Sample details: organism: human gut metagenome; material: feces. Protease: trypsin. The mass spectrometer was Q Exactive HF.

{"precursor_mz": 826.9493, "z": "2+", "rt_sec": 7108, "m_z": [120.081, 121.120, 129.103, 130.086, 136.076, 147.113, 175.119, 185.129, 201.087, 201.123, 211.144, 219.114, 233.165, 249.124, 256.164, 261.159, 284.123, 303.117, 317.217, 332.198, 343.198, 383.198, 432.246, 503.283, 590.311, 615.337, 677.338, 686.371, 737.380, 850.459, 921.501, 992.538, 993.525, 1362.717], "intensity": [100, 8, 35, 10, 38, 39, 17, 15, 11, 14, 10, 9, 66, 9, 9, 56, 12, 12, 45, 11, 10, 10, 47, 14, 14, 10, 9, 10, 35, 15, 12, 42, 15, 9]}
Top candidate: LFAETVAAIFSAN[+0.9840]GIK (99%)
Modifications: deamidation on N13
Molecular formula: C77H121N17O23
Calculated monoisotopic mass: 1651.8821 Da
Precursor mass error: +1.2 ppm
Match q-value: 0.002
Residues the ladder does not order: L1-F2, E4-V6, G14-I15
Assignments: {"imm F": 120.08, "a2+": 233.17, "b2+": 261.16, "y4+": 432.25, "y3+": 317.22, "y10+": 992.54, "y1+": 147.11, "y1-H2O+": 129.10, "y7+": 737.38, "AI internal": 185.13, "y8+": 850.46, "y10+ 13C": 993.53, "y6+": 590.31, "TV internal": 201.12, "y5+": 503.28, "y9+": 921.50, "b3+": 332.20, "AE internal": 201.09, "y1-NH3+": 130.09, "TVAA internal": 343.20, "FA internal": 219.11, "AAI internal": 256.16}